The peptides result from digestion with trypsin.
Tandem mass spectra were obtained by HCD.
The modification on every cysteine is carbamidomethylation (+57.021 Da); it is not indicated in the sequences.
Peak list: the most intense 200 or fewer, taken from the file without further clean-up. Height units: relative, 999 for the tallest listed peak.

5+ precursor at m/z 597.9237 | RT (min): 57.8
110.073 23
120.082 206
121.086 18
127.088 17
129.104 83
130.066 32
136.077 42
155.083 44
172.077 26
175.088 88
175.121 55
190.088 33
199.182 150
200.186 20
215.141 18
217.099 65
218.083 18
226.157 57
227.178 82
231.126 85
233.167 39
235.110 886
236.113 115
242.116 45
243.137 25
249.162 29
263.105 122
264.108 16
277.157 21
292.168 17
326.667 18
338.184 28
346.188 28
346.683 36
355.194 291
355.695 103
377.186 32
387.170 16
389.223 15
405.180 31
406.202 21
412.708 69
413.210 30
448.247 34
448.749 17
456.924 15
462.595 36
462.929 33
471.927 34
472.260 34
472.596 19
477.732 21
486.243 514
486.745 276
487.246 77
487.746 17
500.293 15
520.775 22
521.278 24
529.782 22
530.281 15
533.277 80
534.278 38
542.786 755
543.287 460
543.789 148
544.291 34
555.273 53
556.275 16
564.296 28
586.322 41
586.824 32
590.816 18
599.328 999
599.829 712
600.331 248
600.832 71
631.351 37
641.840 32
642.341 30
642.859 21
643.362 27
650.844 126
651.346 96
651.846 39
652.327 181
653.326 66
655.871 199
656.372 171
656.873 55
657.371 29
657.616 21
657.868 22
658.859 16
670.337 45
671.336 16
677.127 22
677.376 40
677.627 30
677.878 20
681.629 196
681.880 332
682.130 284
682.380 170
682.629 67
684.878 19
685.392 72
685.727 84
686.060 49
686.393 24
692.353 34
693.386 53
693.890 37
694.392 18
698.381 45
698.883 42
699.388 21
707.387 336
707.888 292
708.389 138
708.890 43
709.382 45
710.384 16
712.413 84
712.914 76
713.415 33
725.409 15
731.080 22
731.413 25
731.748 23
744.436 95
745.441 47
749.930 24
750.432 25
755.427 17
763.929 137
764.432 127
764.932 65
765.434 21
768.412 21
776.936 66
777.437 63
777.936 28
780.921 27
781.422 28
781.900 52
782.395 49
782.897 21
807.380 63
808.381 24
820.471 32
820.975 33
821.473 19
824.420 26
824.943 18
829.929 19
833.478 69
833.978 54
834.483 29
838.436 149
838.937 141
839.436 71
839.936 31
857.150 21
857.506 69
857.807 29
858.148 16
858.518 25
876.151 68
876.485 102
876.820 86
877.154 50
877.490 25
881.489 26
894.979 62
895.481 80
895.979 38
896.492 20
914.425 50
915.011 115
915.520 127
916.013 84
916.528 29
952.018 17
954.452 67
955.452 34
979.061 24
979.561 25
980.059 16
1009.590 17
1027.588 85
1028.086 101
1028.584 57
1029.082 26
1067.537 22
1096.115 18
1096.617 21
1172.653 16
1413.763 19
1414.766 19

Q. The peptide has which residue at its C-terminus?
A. Arginine, written R.

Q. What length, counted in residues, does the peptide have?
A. Its length is 24 residues.

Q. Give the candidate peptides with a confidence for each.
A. DFPGSYKHPKYLELILLFDQSRYR
Confidence: 0.99

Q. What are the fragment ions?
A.
235.110 → a(2)
542.786 → y(8)(2+)
486.243 → y(7)(2+)
543.287 → y(8)(2+) iso1
355.194 → y(5)(2+)
486.745 → y(7)(2+) iso1
120.082 → immonium F
655.871 → y(10)(2+)
656.372 → y(10)(2+) iso1
199.182 → int. LI-CO
838.436 → b(14)(2+)
543.789 → y(8)(2+) iso2
838.937 → b(14)(2+) iso1
915.520 → y(14)(2+) iso1
263.105 → b(2)
236.113 → a(2) iso1
915.011 → y(14)(2+)
355.695 → y(5)(2+) iso1
876.485 → y(21)(3+) iso1
1028.086 → y(16)(2+) iso1
744.436 → int. PKYLEL
876.820 → y(21)(3+) iso2
1027.588 → y(16)(2+)
685.727 → y(16)(3+) iso1
712.413 → y(11)(2+)
227.178 → int. LI
533.277 → int. PGSYK
895.481 → b(15)(2+) iso1
487.246 → y(7)(2+) iso2
712.914 → y(11)(2+) iso1
685.392 → y(16)(3+)
839.436 → b(14)(2+) iso2
833.478 → y(13)(2+)
412.708 → y(6)(2+)
876.151 → y(21)(3+)
954.452 → y(7)-NH3
776.936 → y(12)(2+)
777.437 → y(12)(2+) iso1
807.380 → y(6)-NH3
894.979 → b(15)(2+)
226.157 → int. PK
1028.584 → y(16)(2+) iso2
656.873 → y(10)(2+) iso2
175.121 → y(1)
833.978 → y(13)(2+) iso1
781.900 → b(13)(2+)
877.154 → y(21)(3+) iso3
914.425 → b(8)-H2O
782.395 → b(13)(2+) iso1
686.060 → y(16)(3+) iso2
745.441 → int. PKYLEL iso1
242.116 → int. PGS
670.337 → int. PGSYKH
709.382 → y(5)
155.083 → int. PG
136.077 → immonium Y
534.278 → int. PGSYK iso1
895.979 → b(15)(2+) iso2
631.351 → int. PKYLE
346.683 → y(5)-NH3(2+)
955.452 → y(7)-NH3 iso1
692.353 → y(5)-NH3
544.291 → y(8)(2+) iso3
713.415 → y(11)(2+) iso2
405.180 → int. PGSY
839.936 → b(14)(2+) iso3
413.210 → y(6)(2+) iso1
249.162 → int. YL-CO
834.483 → y(13)(2+) iso2
657.371 → y(10)(2+) iso3
346.188 → y(5)-H2O(2+)
777.936 → y(12)(2+) iso2
564.296 → y(4)-NH3
338.184 → y(2)
1029.082 → y(16)(2+) iso3
979.561 → y(15)(2+) iso1
731.413 → y(17)(3+) iso1
243.137 → int. LE
808.381 → y(6)-NH3 iso1
686.393 → y(16)(3+) iso3
979.061 → y(15)(2+)
731.748 → y(17)(3+) iso2
110.073 → immonium H
1067.537 → y(8)-NH3
731.080 → y(17)(3+)
477.732 → y(7)-NH3(2+)
277.157 → int. YL
1096.617 → y(17)(2+) iso1
782.897 → b(13)(2+) iso2
406.202 → int. YLE
857.150 → y(20)(3+)
200.186 → int. LI-CO iso1
829.929 → b(14)-NH3(2+)
1096.115 → y(17)(2+)
121.086 → immonium F iso1
215.141 → int. LE-CO
590.816 → y(9)-NH3(2+)
292.168 → int. YK
487.746 → y(7)(2+) iso3
127.088 → int. PG-CO
980.059 → y(15)(2+) iso2
710.384 → y(5) iso1
264.108 → b(2) iso1
671.336 → int. PGSYKH iso1
389.223 → int. PKY

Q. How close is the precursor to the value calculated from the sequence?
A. Using the theoretical m/z of 597.9182, one obtains an error of +9.1 ppm.